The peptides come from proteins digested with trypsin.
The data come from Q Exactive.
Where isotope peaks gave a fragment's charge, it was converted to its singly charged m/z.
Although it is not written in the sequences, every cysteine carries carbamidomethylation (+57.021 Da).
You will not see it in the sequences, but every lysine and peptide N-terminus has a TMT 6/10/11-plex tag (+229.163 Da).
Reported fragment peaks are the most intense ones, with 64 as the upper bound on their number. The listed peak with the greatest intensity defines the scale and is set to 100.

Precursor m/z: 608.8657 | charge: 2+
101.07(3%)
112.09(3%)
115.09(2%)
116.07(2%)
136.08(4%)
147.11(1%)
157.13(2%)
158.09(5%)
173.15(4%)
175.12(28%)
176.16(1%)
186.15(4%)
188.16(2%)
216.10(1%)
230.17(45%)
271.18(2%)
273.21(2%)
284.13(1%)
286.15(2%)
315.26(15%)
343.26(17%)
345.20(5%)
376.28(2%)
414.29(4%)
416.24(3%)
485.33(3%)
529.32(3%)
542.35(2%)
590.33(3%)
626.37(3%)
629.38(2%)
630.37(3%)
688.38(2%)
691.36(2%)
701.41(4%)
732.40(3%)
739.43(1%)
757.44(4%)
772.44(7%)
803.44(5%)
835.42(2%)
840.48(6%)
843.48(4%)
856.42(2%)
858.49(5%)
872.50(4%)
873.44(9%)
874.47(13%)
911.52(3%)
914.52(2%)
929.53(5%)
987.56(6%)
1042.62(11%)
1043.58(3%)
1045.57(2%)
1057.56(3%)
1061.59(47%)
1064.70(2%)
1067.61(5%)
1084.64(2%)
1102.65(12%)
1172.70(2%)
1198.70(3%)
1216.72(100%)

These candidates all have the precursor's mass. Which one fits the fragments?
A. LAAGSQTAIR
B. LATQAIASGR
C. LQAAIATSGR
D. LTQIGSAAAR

Answer A: LAAGSQTAIR.

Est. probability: 0.99
Marked peaks:
y1 +R: 175.12
y7: 732.40
y8 +A: 803.44
b1 +L: 343.26
b2 +A: 414.29
b3 +A: 485.33
b4 +G: 542.35
b5 +S: 629.38
b6 +Q: 757.44
b7 +T: 858.49
b8 +A: 929.53
b9 +I: 1042.62
y1-NH3: 158.09
y2-NH3: 271.18
b6-H2O: 739.43
b7-H2O: 840.48
b8-H2O: 911.52
a1: 315.26
internal AGS: 216.10
imm. Q: 101.07
imm. R-NH3: 112.09
cleaved tag: 230.17